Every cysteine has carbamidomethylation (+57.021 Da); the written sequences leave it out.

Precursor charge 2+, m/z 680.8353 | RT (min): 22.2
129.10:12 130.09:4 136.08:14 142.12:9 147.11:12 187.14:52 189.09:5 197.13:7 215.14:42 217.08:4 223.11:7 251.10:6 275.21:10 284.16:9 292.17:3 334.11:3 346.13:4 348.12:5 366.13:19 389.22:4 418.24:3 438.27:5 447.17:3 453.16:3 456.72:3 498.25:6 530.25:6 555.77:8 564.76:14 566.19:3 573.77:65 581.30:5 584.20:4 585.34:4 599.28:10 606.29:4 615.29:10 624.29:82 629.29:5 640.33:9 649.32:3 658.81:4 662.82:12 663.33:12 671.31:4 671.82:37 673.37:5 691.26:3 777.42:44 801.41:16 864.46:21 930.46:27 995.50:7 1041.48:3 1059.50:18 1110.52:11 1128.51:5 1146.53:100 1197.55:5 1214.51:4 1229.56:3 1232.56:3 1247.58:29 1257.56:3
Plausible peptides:
1. ITSEEESFYKK 0.99
Error: +0.2 ppm
Matched peaks:
  1146.53 y9
  624.29 y10++
  573.77 y9++
  187.14 a2
  215.14 b2
  671.82 precursor-H2O++
  1247.58 y10
  930.46 y7
  1059.50 y8
  801.41 y6
  136.08 imm(Y)
  564.76 y9-H2O++
  129.10 y1-H2O
  147.11 y1
  275.21 y2
  615.29 y10-H2O++
  284.16 b3-H2O
  197.13 b2-H2O
  530.25 y8++
  438.27 y3
  1128.51 y9-H2O
  189.09 internal TS
  217.08 internal SE
  130.09 y1-NH3
  585.34 y4
  346.13 internal SEE
  1229.56 y10-H2O
  447.17 internal TSEE
  292.17 internal YK
  1041.48 y8-H2O
  456.72 y7-H2O++
Further peaks fit a co-eluting peptide: YSDMSPVYRDK/2 at m/z 680.81, with b2 251.10, b3 366.13, y3 418.24, y4 581.30, b5 584.20, y6 777.42, y7 864.46, y8 995.50, y9 1110.52, y10 1197.55, b10 1214.51

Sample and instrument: Experimental condition: run type: standard. Fragmented using HCD. No biological sample was used; the peptides were synthesised.